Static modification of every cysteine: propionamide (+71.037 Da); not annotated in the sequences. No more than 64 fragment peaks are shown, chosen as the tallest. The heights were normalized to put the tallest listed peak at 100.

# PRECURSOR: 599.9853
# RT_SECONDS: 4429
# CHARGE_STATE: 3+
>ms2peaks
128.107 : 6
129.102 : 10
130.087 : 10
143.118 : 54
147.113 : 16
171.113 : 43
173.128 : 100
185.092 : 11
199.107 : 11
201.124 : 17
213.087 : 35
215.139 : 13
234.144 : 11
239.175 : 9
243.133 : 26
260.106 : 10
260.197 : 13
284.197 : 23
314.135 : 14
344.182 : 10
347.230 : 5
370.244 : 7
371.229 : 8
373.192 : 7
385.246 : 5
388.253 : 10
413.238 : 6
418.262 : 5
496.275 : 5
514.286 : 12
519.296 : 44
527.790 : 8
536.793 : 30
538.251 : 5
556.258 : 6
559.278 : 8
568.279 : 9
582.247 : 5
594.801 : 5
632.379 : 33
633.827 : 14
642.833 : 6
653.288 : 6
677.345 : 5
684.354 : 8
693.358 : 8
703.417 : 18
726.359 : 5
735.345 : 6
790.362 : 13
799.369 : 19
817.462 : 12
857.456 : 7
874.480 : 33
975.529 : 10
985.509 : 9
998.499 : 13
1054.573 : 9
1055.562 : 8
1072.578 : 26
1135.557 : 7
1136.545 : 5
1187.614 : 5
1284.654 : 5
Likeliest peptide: GLLETPDPTGNALMQLK (almost certain)
Mass error: -0.1 ppm
Explained intensity: 70%
Cleavages seen: 15 of 16
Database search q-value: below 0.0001
Observed mass: 1796.934 Da
Interpreted peaks: a2+ = 143.118, y4+ = 519.296, b2+ = 171.113, PD internal = 213.087, y8+ = 874.480, y5+ = 632.379, y10++ = 536.793, LE internal = 243.133, y10+ = 1072.578, b3+ = 284.197, y6+ = 703.417, y1+ = 147.113, TPD internal = 314.135, y12-H2O++ = 633.827, LE-CO internal = 215.139, y2+ = 260.197, y7+ = 817.462, b5+ = 514.286, PD-CO internal = 185.092, TP internal = 199.107, y3+ = 388.253, y1-H2O+ = 129.102, y9+ = 975.529, MQ internal = 260.106, y1-NH3+ = 130.087, LET internal = 344.182, y10-H2O+ = 1054.573, y3-NH3+ = 371.229, y10-NH3+ = 1055.562, y10-H2O++ = 527.790, y13-H2O++ = 684.354, y13++ = 693.358, LMQ internal = 373.192, y8-NH3+ = 857.456, y3-H2O+ = 370.244, b4+ = 413.238, y12++ = 642.833, b7+ = 726.359, b5-H2O+ = 496.275, y11+ = 1187.614, y12+ = 1284.654, a4+ = 385.246

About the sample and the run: The sample originates from Bos taurus. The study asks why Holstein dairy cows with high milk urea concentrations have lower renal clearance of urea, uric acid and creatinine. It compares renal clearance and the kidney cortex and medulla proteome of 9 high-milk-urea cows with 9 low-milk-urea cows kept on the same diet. The sample: strain: German Holstein; material: kidney cortex and medulla; medium: total mixed ration, 15% crude protein. Digestion was done with trypsin. Data acquired on Q Exactive HF.